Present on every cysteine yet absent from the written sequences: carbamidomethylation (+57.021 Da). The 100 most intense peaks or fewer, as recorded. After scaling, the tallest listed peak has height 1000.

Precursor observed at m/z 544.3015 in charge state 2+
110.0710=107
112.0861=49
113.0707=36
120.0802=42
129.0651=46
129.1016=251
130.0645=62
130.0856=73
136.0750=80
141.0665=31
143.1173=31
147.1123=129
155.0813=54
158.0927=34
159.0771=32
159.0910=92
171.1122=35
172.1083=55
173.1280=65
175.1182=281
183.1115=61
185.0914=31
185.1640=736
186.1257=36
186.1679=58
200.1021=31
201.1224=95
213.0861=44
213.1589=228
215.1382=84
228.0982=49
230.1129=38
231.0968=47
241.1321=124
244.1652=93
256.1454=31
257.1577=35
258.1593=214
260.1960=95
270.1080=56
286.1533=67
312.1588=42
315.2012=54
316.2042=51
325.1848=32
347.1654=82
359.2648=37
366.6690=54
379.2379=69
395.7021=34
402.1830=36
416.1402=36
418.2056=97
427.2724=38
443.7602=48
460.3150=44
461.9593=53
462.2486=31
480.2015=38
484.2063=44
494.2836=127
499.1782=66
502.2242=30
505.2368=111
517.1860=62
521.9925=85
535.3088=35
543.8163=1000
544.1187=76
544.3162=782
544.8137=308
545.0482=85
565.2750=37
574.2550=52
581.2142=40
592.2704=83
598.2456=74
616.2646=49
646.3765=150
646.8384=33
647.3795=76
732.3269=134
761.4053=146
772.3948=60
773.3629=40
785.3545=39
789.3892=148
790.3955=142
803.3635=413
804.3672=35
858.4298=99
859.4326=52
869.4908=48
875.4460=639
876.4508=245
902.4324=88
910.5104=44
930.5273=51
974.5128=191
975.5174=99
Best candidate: IVNDGETVLK [99%]
Chemical formula: C47H82N12O17 | Calculated mass: 1086.5921 Da | Bonds covered: 8 of 9 | Measured neutral mass: 1086.588 Da | Order not fixed by the main ion series: G5-E6
Fragment ions: 129.1016 -> y1-H2O, 130.0856 -> y1-NH3, 147.1123 -> y1, 185.1640 -> a2, 186.1679 -> a2 M+1, 213.1589 -> b2, 260.1960 -> y2, 359.2648 -> y3, 416.1402 -> int. NDGE, 460.3150 -> y4, 646.3765 -> y6, 647.3795 -> y6 M+1, 761.4053 -> y7, 858.4298 -> y8-NH3, 859.4326 -> y8-NH3 M+1, 875.4460 -> y8, 876.4508 -> y8 M+1, 974.5128 -> y9, 975.5174 -> y9 M+1

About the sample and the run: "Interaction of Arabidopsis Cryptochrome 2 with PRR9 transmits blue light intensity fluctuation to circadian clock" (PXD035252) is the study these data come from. Sampled organism(s): Arabidopsis thaliana. The study asks how blue light intensity reaches the Arabidopsis circadian clock, showing that CRY2 binds the clock protein PRR9 and limits its phosphorylation. Immunoprecipitation-mass spectrometry of PRR9-GFP from blue-light-exposed transgenic seedlings, in biological replicates, was used to map in vivo PRR9 phosphorylation sites. Recorded for this sample: genotype: PRR9:PRR9-GFP transgenic; material: seedlings; treatment: blue light 40 µmol m-2 s-1; time: 5 h blue light from ZT0 (ZT5); medium: MS medium with 3% sucrose; extract: GFP-Trap immunoprecipitation of PRR9-GFP, on-bead trypsin digest. The digest was prepared with trypsin. Measured on Orbitrap Fusion Lumos (HCD).